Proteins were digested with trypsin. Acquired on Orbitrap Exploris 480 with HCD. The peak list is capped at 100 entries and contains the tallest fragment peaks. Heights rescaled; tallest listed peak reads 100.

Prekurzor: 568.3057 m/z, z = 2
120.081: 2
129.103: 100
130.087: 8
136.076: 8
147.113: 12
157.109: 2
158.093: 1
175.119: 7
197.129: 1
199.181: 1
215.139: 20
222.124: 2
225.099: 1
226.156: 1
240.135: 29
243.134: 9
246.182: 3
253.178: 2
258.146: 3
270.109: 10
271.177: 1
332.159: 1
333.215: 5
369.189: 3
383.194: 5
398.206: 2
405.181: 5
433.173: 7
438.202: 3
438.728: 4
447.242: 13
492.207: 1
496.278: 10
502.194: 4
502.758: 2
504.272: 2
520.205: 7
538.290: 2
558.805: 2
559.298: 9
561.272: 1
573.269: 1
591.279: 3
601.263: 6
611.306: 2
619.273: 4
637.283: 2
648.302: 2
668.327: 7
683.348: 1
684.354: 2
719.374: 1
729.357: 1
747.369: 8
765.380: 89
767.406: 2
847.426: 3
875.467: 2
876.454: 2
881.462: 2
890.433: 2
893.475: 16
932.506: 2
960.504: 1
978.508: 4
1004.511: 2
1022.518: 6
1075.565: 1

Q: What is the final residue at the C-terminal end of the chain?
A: K (lysine).

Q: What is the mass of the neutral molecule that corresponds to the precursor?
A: By the relation M = (m/z − 1.00728) × 2, M is 1134.597 Da.

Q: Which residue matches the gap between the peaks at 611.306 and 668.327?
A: The distance between the peaks is 57.021, which fits the residue mass of glycine (G), 57.021.

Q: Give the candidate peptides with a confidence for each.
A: IEKPGDYSVK
Reliability: 99%

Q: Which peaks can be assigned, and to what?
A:
- 129.103: y1-H2O
- 130.087: y1-NH3
- 136.076: imm Y
- 147.113: y1
- 215.139: a2
- 226.156: int(KP)
- 240.135: int(EK-H2O)
- 243.134: b2
- 246.182: y2
- 258.146: int(EK)
- 270.109: int(PGD)
- 333.215: y3
- 383.194: y7^2
- 398.206: int(KPGD)
- 433.173: int(PGDY)
- 438.728: y8-NH3^2
- 447.242: y8^2
- 496.278: y4
- 502.758: y9-H2O^2
- 520.205: int(PGDYS)
- 559.298: prec-H2O^2
- 611.306: y5
- 619.273: int(PGDYSV)
- 668.327: y6
- 747.369: y7-H2O
- 765.380: y7
- 875.467: y8-H2O
- 876.454: y8-NH3
- 890.433: b8
- 893.475: y8
- 1004.511: y9-H2O
- 1022.518: y9

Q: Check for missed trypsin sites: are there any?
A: The peptide contains none.